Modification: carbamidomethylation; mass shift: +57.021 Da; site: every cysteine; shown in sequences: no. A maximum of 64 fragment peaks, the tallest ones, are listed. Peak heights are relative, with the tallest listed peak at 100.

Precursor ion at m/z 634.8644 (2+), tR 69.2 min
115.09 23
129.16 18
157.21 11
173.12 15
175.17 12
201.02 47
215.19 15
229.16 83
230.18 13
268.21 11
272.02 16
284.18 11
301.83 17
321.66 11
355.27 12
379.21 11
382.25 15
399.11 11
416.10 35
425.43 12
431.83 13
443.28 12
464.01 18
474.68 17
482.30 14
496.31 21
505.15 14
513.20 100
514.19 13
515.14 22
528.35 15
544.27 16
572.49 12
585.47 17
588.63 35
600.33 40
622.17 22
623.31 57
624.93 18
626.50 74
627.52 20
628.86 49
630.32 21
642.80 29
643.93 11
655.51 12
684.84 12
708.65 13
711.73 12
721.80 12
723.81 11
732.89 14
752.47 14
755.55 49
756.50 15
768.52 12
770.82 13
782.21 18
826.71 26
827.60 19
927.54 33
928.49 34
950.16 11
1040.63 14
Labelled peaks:
175.17 → y1 +R
416.10 → y4 +GLA
513.20 → y5 +P
626.50 → y6 +L
755.55 → y7 +E
826.71 → y8 +A
927.54 → y9 +T
1040.63 → y10 +I
585.47 → y11^2 +E
229.16 → b2 +VE
443.28 → b4 +IT
157.21 → y1-H2O
201.02 → a2
496.31 → b5-H2O or y5-NH3
627.52 → y6 13C
Peptide: VEITAELPGLAR (prob. 99%)
PTMs: none; Theoretical neutral mass: 1267.7136 Da; Precursor mass error: +0.5 ppm; Matched intensity: 39%; Cleavages seen: 9 of 11; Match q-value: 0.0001; Residues whose order the peaks leave open: G9-A11

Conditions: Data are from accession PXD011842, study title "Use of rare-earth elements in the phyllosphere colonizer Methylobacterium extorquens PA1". The material is from Methylorubrum extorquens PA1. Conditions of this sample: strain: PA1; material: bacterial cells; setting: in planta (Arabidopsis thaliana phyllosphere). The peptides come from proteins digested with trypsin. Instrument: Orbitrap Fusion; fragmentation: HCD. The fragment scans are low resolution (about ±0.5 m/z).